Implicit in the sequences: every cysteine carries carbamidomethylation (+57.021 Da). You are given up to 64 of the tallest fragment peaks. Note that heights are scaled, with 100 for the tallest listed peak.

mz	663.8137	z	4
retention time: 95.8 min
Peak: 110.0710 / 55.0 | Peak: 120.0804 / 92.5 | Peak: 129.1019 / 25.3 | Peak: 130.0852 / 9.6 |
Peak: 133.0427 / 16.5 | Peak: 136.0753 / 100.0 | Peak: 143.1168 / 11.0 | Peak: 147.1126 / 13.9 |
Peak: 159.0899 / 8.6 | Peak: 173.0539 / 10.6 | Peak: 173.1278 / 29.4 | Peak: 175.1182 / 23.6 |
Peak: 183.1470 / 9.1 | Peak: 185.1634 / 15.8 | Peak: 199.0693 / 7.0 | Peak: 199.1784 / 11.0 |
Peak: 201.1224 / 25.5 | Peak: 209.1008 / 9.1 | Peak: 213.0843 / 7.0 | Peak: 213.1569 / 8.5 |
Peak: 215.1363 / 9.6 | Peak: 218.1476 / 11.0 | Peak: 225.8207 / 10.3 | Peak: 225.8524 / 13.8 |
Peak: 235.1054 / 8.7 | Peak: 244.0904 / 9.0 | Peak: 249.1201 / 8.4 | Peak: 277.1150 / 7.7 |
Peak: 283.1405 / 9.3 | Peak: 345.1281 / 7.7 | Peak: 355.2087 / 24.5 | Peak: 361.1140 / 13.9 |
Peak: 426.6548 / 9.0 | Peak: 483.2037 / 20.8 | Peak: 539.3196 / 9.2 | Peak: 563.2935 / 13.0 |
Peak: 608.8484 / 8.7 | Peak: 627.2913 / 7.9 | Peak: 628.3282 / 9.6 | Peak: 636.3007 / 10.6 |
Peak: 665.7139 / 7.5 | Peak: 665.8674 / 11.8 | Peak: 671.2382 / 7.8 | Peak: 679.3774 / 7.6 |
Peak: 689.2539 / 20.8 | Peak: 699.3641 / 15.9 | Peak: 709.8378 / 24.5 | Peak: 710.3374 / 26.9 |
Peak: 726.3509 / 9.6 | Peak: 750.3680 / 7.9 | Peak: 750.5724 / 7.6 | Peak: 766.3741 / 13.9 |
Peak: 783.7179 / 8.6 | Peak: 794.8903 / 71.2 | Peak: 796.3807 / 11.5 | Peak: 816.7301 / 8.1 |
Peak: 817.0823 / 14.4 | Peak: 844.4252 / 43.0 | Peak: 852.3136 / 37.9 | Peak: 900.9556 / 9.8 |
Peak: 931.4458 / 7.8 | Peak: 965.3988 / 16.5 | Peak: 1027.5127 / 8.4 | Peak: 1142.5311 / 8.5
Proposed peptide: QEACEAYLVGLFEDTNLCAIHAK
Conf.: 0.99
Competing matches: n/a
Mods: only the fixed ones; Elemental formula: C115H178N30O38S2; Mass error: -3.9 ppm; Share of listed intensity explained: 69%; Bonds covered: 12 of 22; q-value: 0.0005; Organism: Homo sapiens; Specificity: one end was not made by the enzyme; Stretches of unproven order: Q1-A6, E13-L17, A19-I20
Assigned peaks: immonium Y = 136.0753; immonium F = 120.0804; y14²⁺ = 794.8903; immonium H = 110.0710; y15²⁺ = 844.4252; b7 = 852.3136; y12²⁺ 13C = 710.3374; y2-NH3 = 201.1224; y1-H2O = 129.1019; y3 = 355.2087; y12²⁺ = 709.8378; b6 = 689.2539; b8 = 965.3988; immonium C(cam) = 133.0427; y6 = 699.3641; int LV-CO = 185.1634; y13²⁺ = 766.3741; y1 = 147.1126; int EAC = 361.1140; y15³⁺ = 563.2935; y2 = 218.1476; y11²⁺ = 636.3007; y16²⁺ = 900.9556; y1-NH3 = 130.0852; y5 = 539.3196; int HA = 209.1008; int AY = 235.1054; int LV = 213.1569; int FE-CO = 249.1201; y11-H2O²⁺ = 627.2913; b6-H2O = 671.2382; int FE = 277.1150

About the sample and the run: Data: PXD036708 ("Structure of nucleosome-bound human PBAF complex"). Species of origin: Homo sapiens. Sample details: strain: Expi293F; material: purified recombinant PBAF complex bound to acetylated nucleosome; treatment: DSS cross-linking with ADP-BeF3. Enzyme: trypsin. Instrument and fragmentation method: Q Exactive, HCD.